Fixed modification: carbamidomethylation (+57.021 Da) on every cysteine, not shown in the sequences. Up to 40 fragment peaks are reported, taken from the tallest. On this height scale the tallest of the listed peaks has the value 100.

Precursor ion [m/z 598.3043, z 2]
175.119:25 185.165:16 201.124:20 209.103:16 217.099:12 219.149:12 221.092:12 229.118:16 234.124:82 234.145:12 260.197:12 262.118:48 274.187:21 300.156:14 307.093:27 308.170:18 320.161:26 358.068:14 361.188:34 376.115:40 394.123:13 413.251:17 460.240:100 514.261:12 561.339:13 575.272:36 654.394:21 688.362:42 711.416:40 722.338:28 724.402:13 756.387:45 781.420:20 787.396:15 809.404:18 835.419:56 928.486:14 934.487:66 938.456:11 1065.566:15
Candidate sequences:
* NFVIFDPESK - 99%
Formula: C56H82N12O17
Mass error: +1.6 ppm
Cleavages seen: 6 of 9
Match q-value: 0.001
Protein match: Probable inorganic carbon transporter subunit DabA (dabA, O67026)
Protein positions: 978-987
Annotation: a2 234.124, y2 234.145, b2 262.118, b3 361.188, y4 460.240, y5 575.272, y6 722.338, y7 835.419, y8 934.487

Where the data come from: The specimen is from Aquifex aeolicus. Cells lysed, total soluble and membrane proteins solubilised in 5% SDS, trypsin digested on S-Trap micro columns; nano-LC C18 (EASY-spray) on Q Exactive Plus, top-10 data-dependent acquisition, Proteome Discoverer/Sequest search. The sample: strain: VF5; material: cells; medium: SME mineral medium with thiosulfate under H2/CO2; time: late exponential phase; extract: total protein extract (5% SDS), S-Trap digestion. The digesting enzyme was trypsin. The data were collected using HCD fragmentation.